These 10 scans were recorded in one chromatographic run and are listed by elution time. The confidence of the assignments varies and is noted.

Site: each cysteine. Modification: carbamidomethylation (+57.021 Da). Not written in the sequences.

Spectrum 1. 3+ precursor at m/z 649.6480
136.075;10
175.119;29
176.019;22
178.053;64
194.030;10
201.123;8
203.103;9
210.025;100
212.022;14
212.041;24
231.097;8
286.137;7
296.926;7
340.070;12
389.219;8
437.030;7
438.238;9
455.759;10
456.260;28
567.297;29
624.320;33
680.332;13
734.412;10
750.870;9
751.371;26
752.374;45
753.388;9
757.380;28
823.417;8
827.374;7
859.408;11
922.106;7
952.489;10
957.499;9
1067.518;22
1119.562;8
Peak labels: y7 (752.37); y6 (624.32); y5 (567.30); y1 (175.12); y17^2 (859.41); y8 (823.42); a2 (201.12); y11 (1119.56); b3 (286.14); b8 (827.37)
Candidate: LDGFGAHEPQAAQGPASHR with an M+1 precursor
Probability: 99%
Elemental formula: C83H124N28O27; Source protein: Probable non-ribosomal peptide synthetase (PA3327, Q9HYR8); Observed mass: 1945.922 Da (M+1 peak)

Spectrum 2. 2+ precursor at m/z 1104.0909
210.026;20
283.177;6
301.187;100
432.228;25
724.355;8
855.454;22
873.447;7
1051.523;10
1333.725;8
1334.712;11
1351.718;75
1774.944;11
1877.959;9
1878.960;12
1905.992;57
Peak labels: y3 (301.19); y13 (1351.72); b18 (1905.99); y4 (432.23); b8 (855.45); b17 (1774.94); b12 (1333.73); b7-H2O (724.36); y9 (873.45); y3-H2O (283.18)
Candidate: TGINEINLPPRQPGSSIMPGK with an M+1 precursor
Probability: 60%
Alternatives: anything else (confidence 40%)
Observed mass: 2206.167 Da (M+1 peak)

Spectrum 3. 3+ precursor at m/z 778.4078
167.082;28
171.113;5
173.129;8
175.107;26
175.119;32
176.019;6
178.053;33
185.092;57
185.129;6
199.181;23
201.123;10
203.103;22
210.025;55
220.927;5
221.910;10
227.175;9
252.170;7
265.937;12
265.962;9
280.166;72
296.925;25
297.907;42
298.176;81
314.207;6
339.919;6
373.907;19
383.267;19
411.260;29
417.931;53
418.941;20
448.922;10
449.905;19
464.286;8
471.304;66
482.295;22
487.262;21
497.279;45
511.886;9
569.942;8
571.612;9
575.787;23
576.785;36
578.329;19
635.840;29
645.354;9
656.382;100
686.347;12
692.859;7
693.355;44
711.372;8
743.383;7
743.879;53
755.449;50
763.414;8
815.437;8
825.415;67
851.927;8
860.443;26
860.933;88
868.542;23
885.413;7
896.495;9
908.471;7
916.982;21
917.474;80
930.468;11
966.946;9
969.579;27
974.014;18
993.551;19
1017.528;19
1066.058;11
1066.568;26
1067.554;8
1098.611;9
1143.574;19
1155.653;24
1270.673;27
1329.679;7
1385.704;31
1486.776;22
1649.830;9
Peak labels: y6 (656.38); y16^2 (860.93); internal PSI (298.18); y17^2 (917.47); internal PSI-H2O (280.17); y15^2 (825.42); y4 (471.30); b2-H2O (185.09); y14^2 (743.88); y7 (755.45); y13^2 (693.36); y1 (175.12); y13 (1385.70); y12^2 (635.84); internal PSII (411.26); y9 (969.58); y12 (1270.67); a2 (175.11); y20^2 M+1 (1066.57); y11 (1155.65); y8 (868.54); internal II-CO (199.18); internal PSIIA (482.30); b2 (203.10); y14 (1486.78); y11^2 (578.33); y19^2 (1017.53); y18^2 (974.01); y20^2 (1066.06); internal SI (201.12); internal II (227.18); y15 (1649.83); y10 (1098.61); internal SI-CO (173.13); y16-H2O^2 (851.93); y17-H2O^2 (908.47); internal SII (314.21); internal IA (185.13)
Candidate: TTPSIIAYTN[+0.9840]DGETLVGQPAKR
Probability: 99%
Elemental formula: C101H165N27O36; Error: +4.5 ppm; Source protein: Chaperone protein DnaK (dnaK, Q9HV43); Observed mass: 2332.202 Da

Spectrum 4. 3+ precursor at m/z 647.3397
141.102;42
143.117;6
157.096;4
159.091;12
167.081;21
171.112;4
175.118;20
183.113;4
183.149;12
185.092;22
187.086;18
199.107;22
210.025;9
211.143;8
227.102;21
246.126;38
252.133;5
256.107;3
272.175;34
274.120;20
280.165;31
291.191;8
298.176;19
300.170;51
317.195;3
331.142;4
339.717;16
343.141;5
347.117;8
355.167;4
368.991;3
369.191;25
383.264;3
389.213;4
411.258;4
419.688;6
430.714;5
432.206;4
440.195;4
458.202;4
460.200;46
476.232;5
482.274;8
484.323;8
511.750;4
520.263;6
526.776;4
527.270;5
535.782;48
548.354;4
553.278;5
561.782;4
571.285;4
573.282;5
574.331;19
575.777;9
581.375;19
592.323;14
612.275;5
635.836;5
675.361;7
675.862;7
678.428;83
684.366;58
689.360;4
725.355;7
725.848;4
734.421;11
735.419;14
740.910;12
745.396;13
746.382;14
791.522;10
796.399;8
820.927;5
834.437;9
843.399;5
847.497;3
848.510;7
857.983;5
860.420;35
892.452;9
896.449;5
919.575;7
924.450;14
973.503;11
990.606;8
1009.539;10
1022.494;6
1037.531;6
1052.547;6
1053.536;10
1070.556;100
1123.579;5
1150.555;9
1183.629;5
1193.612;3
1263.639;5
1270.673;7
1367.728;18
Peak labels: y10 (1070.56); y13^2 (684.37); b2 (300.17); y10^2 (535.78); b3 (460.20); internal CL-CO (246.13); y8 (860.42); a2 (272.18); internal LPS-H2O (280.17); internal PS (185.09); internal PS-H2O (167.08); y1 (175.12); internal CL (274.12); y5 (574.33); internal LPS (298.18); y13 (1367.73); y7 (746.38); y11^2 (592.32); Imm-W (159.09); y14^2 (740.91); internal LP-CO (183.15); y9 (973.50); y10-NH3 (1053.54); internal LP (211.14); internal WC (347.12); y13-H2O^2 M+1 (675.86); y12 (1270.67); y13-H2O^2 (675.36); y10-H2O (1052.55); y8^2 (430.71); y11 (1183.63); y12^2 (635.84); y10-NH3^2 (527.27); y8-NH3 (843.40); y15^2 (820.93); b4 (573.28); y3 (389.21); internal PS-CO (157.10); y6 (689.36); a3 (432.21); y10-H2O^2 (526.78); internal LPSL (411.26); internal CLPS (458.20)
Candidate: LWCLPSLPLNGN[+0.9840]GKVDR
Probability: 95%
Alternatives: LWCLPSLPLN[+0.9840]GNGKVDR (confidence 5%)
Localization is not certain.
Elemental formula: C86H138N24O25S; Error: -0.7 ppm; Source protein: Pyochelin synthetase PchE (pchE, G3XCV2); Observed mass: 1938.997 Da

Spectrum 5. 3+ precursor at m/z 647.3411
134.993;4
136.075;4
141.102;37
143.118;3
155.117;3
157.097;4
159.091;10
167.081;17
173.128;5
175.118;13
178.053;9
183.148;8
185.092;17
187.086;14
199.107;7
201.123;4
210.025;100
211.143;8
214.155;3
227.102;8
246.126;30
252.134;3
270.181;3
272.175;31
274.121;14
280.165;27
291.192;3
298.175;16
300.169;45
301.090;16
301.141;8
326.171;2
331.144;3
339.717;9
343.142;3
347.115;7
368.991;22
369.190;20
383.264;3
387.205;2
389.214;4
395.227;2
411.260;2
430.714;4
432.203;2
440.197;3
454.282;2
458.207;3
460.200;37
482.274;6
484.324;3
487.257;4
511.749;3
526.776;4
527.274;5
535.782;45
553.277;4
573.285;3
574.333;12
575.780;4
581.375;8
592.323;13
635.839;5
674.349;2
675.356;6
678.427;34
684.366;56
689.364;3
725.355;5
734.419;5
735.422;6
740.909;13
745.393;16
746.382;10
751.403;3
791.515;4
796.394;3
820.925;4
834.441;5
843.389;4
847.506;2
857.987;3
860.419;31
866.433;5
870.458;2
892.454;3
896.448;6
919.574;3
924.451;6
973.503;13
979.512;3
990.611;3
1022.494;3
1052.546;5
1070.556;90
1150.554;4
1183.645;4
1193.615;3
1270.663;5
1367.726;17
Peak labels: y10 (1070.56); y13^2 (684.37); y10^2 (535.78); b2 (300.17); b3 (460.20); a2 (272.18); y8 (860.42); internal CL-CO (246.13); internal LPS-H2O (280.17); internal PS (185.09); y13 (1367.73); internal PS-H2O (167.08); internal LPS (298.18); internal CL (274.12); y11^2 (592.32); y1 (175.12); y9 (973.50); y14^2 (740.91); y5 (574.33); y7 (746.38); Imm-W (159.09); internal LP-CO (183.15); internal LP (211.14); internal WC (347.12); y13-H2O^2 (675.36); y10-H2O (1052.55); y10-NH3^2 (527.27); y12^2 (635.84); y12 (1270.66); internal SL-CO (173.13); y10-H2O^2 (526.78); internal PS-CO (157.10); y8-NH3 (843.39); y8^2 (430.71); y15^2 (820.93); internal SL (201.12); y11 (1183.65); y9^2 (487.26); y3 (389.21); y6 (689.36); b4 (573.29); internal CLPS (458.21); internal PSLP (395.23); b7 (870.46); internal LPSL (411.26); a3 (432.20)
Candidate: LWCLPSLPLNGN[+0.9840]GKVDR
Probability: 65%
Alternatives: LWCLPSLPLN[+0.9840]GNGKVDR (confidence 30%)
Localization is not certain.
Source protein: Pyochelin synthetase PchE (pchE, G3XCV2); Observed mass: 1939.001 Da

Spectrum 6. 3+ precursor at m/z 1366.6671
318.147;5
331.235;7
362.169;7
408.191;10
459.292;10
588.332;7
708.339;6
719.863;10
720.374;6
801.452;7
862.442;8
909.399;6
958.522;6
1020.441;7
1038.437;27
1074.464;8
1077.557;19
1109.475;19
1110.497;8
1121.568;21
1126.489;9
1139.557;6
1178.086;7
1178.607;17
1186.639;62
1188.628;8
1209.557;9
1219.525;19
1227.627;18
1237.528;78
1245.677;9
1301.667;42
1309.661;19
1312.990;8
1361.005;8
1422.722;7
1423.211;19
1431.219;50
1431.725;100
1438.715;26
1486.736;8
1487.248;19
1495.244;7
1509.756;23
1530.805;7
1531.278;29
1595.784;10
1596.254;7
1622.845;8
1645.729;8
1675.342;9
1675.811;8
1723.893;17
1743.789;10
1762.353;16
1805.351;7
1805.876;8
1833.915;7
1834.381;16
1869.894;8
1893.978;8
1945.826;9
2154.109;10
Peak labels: y26^2 M+1 (1431.73); b13 (1237.53); y11 (1186.64); y26^2 (1431.22); y12 (1301.67); b11 (1038.44); y13 (1438.72); y14 (1509.76); b12 (1109.48); b13-H2O (1219.53); y27-NH3^2 M+1 (1487.25); y20^2 (1077.56); y23^2 (1227.63); y16 (1723.89); y20 (2154.11); y13^2 (719.86); y4 (459.29); b17 (1743.79); internal PFY (408.19); y16^2 (862.44); y27-NH3^2 (1486.74); y15 (1622.85); y18 (1893.98); y5 (588.33); b3 (362.17); y26-NH3^2 (1422.72); y7 (801.45); y3 (331.24); y27^2 (1495.24); y22^2 (1178.09); b10 (909.40)
Candidate: YPTAGSSSSAEAQPFYVNSPYGITLAHN[+0.9840]GNLTNVEQLAK
Probability: 98%
Elemental formula: C181H273N47O62; Error: +3.4 ppm; Source protein: Amidophosphoribosyltransferase (purF, Q51342); Observed mass: 4096.979 Da

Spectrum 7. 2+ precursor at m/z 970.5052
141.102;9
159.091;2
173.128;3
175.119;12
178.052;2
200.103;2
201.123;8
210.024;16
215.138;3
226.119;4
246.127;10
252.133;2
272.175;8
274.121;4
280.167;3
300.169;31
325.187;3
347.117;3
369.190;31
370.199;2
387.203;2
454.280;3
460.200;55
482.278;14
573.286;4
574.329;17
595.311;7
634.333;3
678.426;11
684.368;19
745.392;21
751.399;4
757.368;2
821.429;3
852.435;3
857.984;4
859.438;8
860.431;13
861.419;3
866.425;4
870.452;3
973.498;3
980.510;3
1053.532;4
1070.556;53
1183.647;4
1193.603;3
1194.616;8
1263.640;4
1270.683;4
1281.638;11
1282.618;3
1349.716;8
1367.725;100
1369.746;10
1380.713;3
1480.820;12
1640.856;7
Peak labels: y13 (1367.73); b3 (460.20); y10 (1070.56); b2 (300.17); y7 (745.39); y13^2 (684.37); y5 (574.33); y8 (860.43); y14 (1480.82); y1 (175.12); internal CL-CO (246.13); a2 (272.18); internal SL (201.12); y13-H2O (1349.72); y15 (1640.86); b4 (573.29); internal CL (274.12); y11 (1183.65); y12 (1270.68); y10-NH3 (1053.53); internal SL-CO (173.13); internal WC (347.12); y9 (973.50); b7-H2O (852.44); b7 (870.45); b6 (757.37); Imm-W (159.09)
Candidate: LWCLPSLPLN[+0.9840]GNGKVDR
Probability: 85%
Alternatives: LWCLPSLPLNGN[+0.9840]GKVDR (confidence 5%)
Localization is not certain.
Elemental formula: C86H138N24O25S; Error: -1.4 ppm; Source protein: Pyochelin synthetase PchE (pchE, G3XCV2); Observed mass: 1938.996 Da

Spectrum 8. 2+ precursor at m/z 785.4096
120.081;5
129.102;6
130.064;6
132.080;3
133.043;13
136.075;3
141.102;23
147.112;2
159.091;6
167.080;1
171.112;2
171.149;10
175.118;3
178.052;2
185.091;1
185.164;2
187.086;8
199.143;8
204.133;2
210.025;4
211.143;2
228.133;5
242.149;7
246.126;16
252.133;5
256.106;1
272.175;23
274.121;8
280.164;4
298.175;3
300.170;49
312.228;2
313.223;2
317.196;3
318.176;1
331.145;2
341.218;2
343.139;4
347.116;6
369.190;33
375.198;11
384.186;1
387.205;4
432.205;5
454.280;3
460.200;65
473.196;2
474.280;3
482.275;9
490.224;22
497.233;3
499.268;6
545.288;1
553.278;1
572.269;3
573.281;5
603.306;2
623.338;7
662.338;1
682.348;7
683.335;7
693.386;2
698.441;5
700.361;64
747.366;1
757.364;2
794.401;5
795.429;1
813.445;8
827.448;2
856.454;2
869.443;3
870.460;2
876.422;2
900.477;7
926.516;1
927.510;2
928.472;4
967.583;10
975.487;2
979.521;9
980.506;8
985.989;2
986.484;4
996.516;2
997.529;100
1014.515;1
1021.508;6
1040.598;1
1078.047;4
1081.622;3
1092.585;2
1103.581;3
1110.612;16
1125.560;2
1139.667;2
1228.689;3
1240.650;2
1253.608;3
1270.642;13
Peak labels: y10 (997.53); b3 (460.20); y7 (700.36); b2 (300.17); a2 (272.18); y5 (490.22); y11 (1110.61); internal CL-CO (246.13); y12 (1270.64); Imm-C(cam) (133.04); y4 (375.20); y10-H2O (979.52); internal CL (274.12); y10-NH3 (980.51); y8 (813.45); y9 (900.48); internal PSLPLN[+0.9840] (623.34); y7-NH3 (683.34); Imm-W (159.09); y1-H2O (129.10); internal WC (347.12); y10^2 (499.27); a3 (432.21); b4 (573.28); internal LPS-H2O (280.16); internal PLN[+0.9840]GN (497.23); y12-NH3 (1253.61); internal LPS (298.18); y1 (147.11); y2 (204.13); y6 (603.31); y5-NH3 (473.20); b6 (757.36); internal LP (211.14); internal PS (185.09); a4 (545.29); y3 (318.18); internal PS-H2O (167.08)
Candidate: LWCLPSLPLN[+0.9840]GNGK
Probability: 99%
Elemental formula: C71H112N18O20S; Error: +1.6 ppm; Source protein: Pyochelin synthetase PchE (pchE, G3XCV2); Observed mass: 1568.805 Da

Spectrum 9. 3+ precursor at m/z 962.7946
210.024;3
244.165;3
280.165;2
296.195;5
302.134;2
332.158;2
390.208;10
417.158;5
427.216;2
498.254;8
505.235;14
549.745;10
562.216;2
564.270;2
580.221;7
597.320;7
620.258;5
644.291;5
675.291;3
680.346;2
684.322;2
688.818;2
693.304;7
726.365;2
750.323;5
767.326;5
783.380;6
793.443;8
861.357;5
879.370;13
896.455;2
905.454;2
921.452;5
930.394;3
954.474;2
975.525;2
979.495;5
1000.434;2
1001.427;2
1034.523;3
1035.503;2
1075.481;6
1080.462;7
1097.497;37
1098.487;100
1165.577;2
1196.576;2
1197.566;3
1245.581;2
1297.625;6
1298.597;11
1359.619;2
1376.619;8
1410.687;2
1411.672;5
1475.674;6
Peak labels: y9 (1098.49); y4 (505.24); b8 (879.37); y11 (1298.60); y9^2 (549.75); y3 (390.21); internal PVTEA (498.25); b13 (1376.62); internal PVTEAV (597.32); y9-H2O (1080.46); b6 (693.30); b5 (580.22); b14 (1475.67); b10 (1075.48); y6 (767.33); y12 (1411.67); b8-H2O (861.36); b4 (417.16); y5 (620.26); b7 (750.32); b6-H2O (675.29); y7 (930.39); y10 (1197.57); b3 (302.13); y8 (1001.43); internal EPVT (427.22); internal PAY (332.16); b5-H2O (562.22)
Candidate: TAEDYLGEPVTEAVITVPAYFN[+0.9840]DSQR
Probability: 99%
Elemental formula: C128H192N30O46; Error: +0.4 ppm; Source protein: Chaperone protein DnaK (dnaK, Q9HV43); Observed mass: 2885.362 Da

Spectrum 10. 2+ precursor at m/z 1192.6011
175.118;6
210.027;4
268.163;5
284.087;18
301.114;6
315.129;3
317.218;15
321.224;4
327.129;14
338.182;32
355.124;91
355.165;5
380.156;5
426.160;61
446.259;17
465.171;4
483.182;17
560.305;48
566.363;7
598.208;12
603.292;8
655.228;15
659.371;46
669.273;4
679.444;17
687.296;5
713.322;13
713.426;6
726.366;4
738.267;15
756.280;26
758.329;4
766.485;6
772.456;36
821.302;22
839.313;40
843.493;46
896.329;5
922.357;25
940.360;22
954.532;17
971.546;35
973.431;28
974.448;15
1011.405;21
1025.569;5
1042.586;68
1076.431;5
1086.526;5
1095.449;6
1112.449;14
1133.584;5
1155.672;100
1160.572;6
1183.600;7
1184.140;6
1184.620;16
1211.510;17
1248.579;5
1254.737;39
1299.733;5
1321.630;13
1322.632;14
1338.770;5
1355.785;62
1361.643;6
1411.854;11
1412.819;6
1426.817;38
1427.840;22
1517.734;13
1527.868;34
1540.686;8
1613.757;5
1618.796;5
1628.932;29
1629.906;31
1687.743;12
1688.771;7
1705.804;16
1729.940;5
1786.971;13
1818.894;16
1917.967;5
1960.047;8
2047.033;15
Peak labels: y11 (1155.67); b4 (355.12); y10 (1042.59); y13 (1355.79); b5 (426.16); y5 (560.31); y6 (659.37); y8 (843.49); b10-H2O (839.31); y12 (1254.74); y14 (1426.82); y7 (772.46); y9 (971.55); y15 (1527.87); b9 (756.28); b11-H2O (940.36); b12-H2O (1011.41); b3 (284.09); y4 (446.26); b6 (483.18); b14-H2O (1211.51); y3 (317.22); b9-H2O (738.27); b8 (655.23); a4 (327.13); b13-H2O (1112.45); y18 (1786.97); b7 (598.21); prec-H2O^2 (1183.60); internal NEG (301.11); y13-NH3 (1338.77); b6-H2O (465.17); internal DAAG (315.13)
Candidate: AN[-17.0265]DAAGDGTTTATVLAQAIVNEGLK
Probability: 70%
Alternatives: anything else (confidence 30%)
Observed mass: 2383.188 Da

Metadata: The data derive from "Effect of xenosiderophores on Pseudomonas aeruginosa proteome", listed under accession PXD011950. Species: Pseudomonas aeruginosa PAO1. Cells lysed by sonication; protein precipitated with ammonium acetate in methanol, reduced, alkylated and digested with trypsin; nanoLC-MS/MS on an EASY-nLC 1000 with a Q Exactive Plus, label-free shotgun proteomics. Experimental condition: strain: PAO1; material: cell lysate; medium: iron-starvation medium. Digestion protease: trypsin.